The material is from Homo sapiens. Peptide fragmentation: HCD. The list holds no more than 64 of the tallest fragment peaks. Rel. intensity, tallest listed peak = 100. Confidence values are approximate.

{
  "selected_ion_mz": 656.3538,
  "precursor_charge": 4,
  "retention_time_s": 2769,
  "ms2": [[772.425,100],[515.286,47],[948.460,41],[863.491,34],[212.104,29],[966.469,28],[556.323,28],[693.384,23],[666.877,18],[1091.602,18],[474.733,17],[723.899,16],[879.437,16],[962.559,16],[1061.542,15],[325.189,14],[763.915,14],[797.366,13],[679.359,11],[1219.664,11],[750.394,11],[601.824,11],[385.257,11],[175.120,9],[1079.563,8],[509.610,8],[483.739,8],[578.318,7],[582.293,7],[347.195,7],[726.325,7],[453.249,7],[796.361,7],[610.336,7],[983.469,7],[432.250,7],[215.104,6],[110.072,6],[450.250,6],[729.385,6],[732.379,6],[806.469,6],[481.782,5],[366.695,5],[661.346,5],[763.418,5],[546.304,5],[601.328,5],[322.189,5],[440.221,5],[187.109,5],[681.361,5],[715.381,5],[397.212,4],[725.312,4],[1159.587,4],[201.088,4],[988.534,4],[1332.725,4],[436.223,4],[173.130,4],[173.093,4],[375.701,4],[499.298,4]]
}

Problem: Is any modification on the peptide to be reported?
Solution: Yes. Modification entry: carbamylation on the N-terminus.

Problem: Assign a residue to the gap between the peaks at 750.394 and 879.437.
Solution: The gap amounts to 129.043; the matching residue is glutamate (E) at residue mass 129.043.

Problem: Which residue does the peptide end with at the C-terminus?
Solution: Arginine, R.

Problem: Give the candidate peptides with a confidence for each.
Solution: (+43.01)-LHQQTVESLPNLQEVGLHGNPIR, probability 0.99

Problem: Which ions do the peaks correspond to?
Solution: 110.07 immonium H; 175.12 y1+; 212.10 internal PN; 325.19 internal LPN; 347.20 y6++; 366.70 b6-H2O++; 375.70 b6++; 385.26 y3+; 432.25 y8++; 440.22 b7++; 453.25 internal PNLQ; 474.73 b8-H2O++; 481.78 y9++; 483.74 b8++; 499.30 y4+; 515.29 y14+++; 546.30 y10++; 556.32 y5+; 582.29 internal PNLQE; 601.33 y11-H2O++; 601.82 y11-NH3++; 610.34 y11++; 666.88 y12++; 681.36 internal PNLQEV; 693.38 y6+; 715.38 y13-NH3++; 723.90 y13++; 732.38 b6-H2O+; 750.39 b6+; 763.42 y14-H2O++; 763.92 y14-NH3++; 772.43 y14++; 806.47 y7+; 863.49 y8+; 879.44 b7+; 948.46 b8-H2O+; 962.56 y9+; 966.47 b8+; 1061.54 b9-H2O+; 1079.56 b9+; 1091.60 y10+; 1159.59 b10-NH3+; 1219.66 y11+